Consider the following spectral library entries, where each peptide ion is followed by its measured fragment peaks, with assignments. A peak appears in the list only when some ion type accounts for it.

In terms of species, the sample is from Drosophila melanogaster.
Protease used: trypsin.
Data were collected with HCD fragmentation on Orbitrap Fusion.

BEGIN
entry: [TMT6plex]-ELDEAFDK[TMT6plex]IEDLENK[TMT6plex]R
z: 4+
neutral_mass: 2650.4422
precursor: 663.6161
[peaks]
444.777 = 1000 y5^2
230.170 = 805 cleaved tag
882.459 = 426 b11^2
587.323 = 386 b3
120.081 = 364 F immonium
175.119 = 293 y1
1049.494 = 285 b7
534.991 = 277 y9^3
716.366 = 252 b4
323.713 = 222 y3^2
787.402 = 212 b5
359.213 = 207 b1
703.883 = 149 b8^2
502.290 = 144 y6^2
629.393 = 125 y3-NH3
715.419 = 106 internal DK[TMT6plex]IE
331.218 = 99 a1
1132.609 = 95 y7
888.545 = 87 y5
END
Posterior probability: 99%

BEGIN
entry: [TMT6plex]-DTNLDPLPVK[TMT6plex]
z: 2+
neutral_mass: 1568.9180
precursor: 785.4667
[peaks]
230.170 = 1000 cleaved tag
788.398 = 937 b5
572.397 = 924 y3
376.275 = 556 y1
782.534 = 430 y5
345.196 = 344 b1
560.289 = 257 b3
673.375 = 177 b4
446.243 = 160 b2
998.536 = 140 b7
770.390 = 135 b5-H2O
183.149 = 99 internal PL-CO
211.144 = 98 internal PL
645.377 = 91 a4
970.539 = 78 a7
END
Posterior probability: 99%

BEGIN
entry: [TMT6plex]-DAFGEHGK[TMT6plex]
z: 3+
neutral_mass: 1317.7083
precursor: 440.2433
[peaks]
110.071 = 1000 H immonium
433.296 = 658 y2
230.169 = 562 cleaved tag
620.324 = 259 b4
376.275 = 255 y1
749.364 = 204 b5
416.234 = 195 b2
721.370 = 194 a5
285.681 = 171 y3^2
345.197 = 170 b1
120.081 = 144 F immonium
570.355 = 125 y3
563.301 = 112 b3
388.238 = 67 a2
535.307 = 63 a3
END
Posterior probability: 99%

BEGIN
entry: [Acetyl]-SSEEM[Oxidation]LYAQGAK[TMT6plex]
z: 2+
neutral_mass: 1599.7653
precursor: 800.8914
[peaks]
504.333 = 1000 y3
703.430 = 824 y5
475.167 = 592 b4
346.124 = 534 b3
376.275 = 506 y1
632.392 = 463 y4
230.170 = 440 cleaved tag
328.113 = 389 b3-H2O
866.493 = 317 y6
277.085 = 290 internal EM[Oxidation]
447.312 = 289 y2
136.076 = 228 Y immonium
199.071 = 214 b2-H2O
622.201 = 175 b5
979.576 = 164 y7
493.159 = 142 internal SEEM[Oxidation]
615.367 = 133 y4-NH3
END
Posterior probability: 99%

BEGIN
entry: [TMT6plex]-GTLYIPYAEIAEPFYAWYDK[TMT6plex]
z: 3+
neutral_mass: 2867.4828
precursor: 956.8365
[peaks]
777.471 = 1000 b5
664.387 = 694 b4
376.276 = 351 y1
654.366 = 266 y3
332.160 = 246 internal PYA
217.133 = 236 internal PF-CO
230.170 = 222 cleaved tag
461.202 = 206 internal PYAE
840.444 = 204 y4
261.123 = 200 internal PY
245.128 = 194 internal PF
233.128 = 169 internal PY-CO
501.323 = 161 b3
1318.667 = 159 y8
911.482 = 151 y5
120.081 = 144 F immonium
1238.669 = 143 b9 M+1
491.302 = 138 y2
1237.665 = 138 b9
408.192 = 116 internal PFY
136.076 = 110 Y immonium
749.475 = 98 a5
201.087 = 95 internal AE
636.392 = 90 a4
159.092 = 66 W immonium
479.229 = 62 internal PFYA
1037.585 = 61 b7
1074.547 = 59 y6
473.329 = 58 a3
388.240 = 51 b2
1108.622 = 50 b8
364.151 = 40 internal YAE
END
Posterior probability: 99%

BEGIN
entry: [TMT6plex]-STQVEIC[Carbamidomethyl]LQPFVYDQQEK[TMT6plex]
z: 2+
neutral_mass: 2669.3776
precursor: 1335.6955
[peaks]
774.419 = 1000 b5
230.170 = 994 cleaved tag
546.308 = 628 b3
645.377 = 536 b4
1383.716 = 494 y9 M+1
761.435 = 475 y4
1382.713 = 454 y9
376.275 = 439 y1
1047.532 = 420 b7
887.503 = 387 b6
1289.681 = 320 b9 M+1
1160.618 = 270 b8
1039.526 = 267 y6
1288.673 = 253 b9
876.459 = 234 y5
617.381 = 232 a4
518.314 = 222 a3
505.317 = 211 y2
744.410 = 163 y4-NH3
633.375 = 162 y3
317.201 = 161 b1
1019.539 = 155 a7
746.425 = 152 a5
418.250 = 146 b2
245.128 = 127 internal PF
1138.594 = 116 y7
1494.757 = 102 y10-NH3 M+1
289.207 = 98 a1
1493.750 = 86 y10-NH3
1260.685 = 83 a9
344.196 = 81 internal PFV
859.507 = 80 a6
274.122 = 80 internal IC[Carbamidomethyl]
END
Posterior probability: 99%